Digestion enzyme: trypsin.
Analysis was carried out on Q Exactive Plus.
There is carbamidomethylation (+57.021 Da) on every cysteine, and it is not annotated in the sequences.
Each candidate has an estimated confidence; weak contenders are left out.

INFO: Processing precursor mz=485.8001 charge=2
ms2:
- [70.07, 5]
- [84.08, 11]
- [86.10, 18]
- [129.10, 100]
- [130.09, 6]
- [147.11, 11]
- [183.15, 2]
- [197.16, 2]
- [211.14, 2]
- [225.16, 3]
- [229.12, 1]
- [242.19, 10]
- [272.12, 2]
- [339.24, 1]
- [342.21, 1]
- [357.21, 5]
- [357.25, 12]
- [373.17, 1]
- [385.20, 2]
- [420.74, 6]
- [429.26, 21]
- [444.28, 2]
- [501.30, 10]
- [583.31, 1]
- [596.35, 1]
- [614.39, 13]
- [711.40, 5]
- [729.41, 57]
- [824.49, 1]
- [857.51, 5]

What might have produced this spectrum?
LKDLGSPIK - 99%

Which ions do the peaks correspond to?
P immonium at 70.07, K-NH3 immonium at 84.08, L/I immonium at 86.10, y1-H2O at 129.10, y1-NH3 at 130.09, y1 at 147.11, int(PI-CO) at 183.15, int(PI) at 211.14, b2-NH3 at 225.16, int(DL) at 229.12, b2 at 242.19, y3-H2O at 339.24, b3 at 357.21, y3 at 357.25, int(DLGS) at 373.17, y8-NH3^2+ at 420.74, y8^2+ at 429.26, y4 at 444.28, y5 at 501.30, y6 at 614.39, b7 at 711.40, y7 at 729.41, b8 at 824.49, y8 at 857.51